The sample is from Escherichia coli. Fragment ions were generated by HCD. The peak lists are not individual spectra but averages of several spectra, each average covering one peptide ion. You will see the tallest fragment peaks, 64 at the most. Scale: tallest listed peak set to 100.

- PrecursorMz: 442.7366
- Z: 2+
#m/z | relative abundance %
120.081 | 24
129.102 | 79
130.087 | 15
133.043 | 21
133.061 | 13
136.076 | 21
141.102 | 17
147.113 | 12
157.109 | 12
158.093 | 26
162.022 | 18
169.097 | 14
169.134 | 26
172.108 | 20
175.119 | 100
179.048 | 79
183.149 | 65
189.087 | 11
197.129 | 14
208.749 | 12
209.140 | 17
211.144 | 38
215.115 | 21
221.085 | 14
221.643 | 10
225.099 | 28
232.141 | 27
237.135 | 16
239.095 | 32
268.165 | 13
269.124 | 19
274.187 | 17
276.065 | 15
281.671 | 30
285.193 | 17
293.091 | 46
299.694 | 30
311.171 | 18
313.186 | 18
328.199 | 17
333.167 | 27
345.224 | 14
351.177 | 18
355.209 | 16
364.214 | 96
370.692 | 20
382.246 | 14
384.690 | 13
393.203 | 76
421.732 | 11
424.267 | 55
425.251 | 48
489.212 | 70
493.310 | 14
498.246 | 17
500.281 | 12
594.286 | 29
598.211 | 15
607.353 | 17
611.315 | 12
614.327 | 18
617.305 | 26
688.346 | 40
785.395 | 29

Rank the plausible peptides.
VPAKPVNC[+57.0215] [near certain]

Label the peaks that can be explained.
133.043: imm C(cam) | 169.134: a2 | 179.048: y1 | 197.129: b2 | 268.165: b3 | 276.065: y2-NH3 | 293.091: y2 | 311.171: internal PVN | 384.690: y7-NH3^2 | 393.203: y7^2 | 489.212: y4 | 493.310: b5 | 607.353: internal PAKPVN | 617.305: y5 | 688.346: y6 | 785.395: y7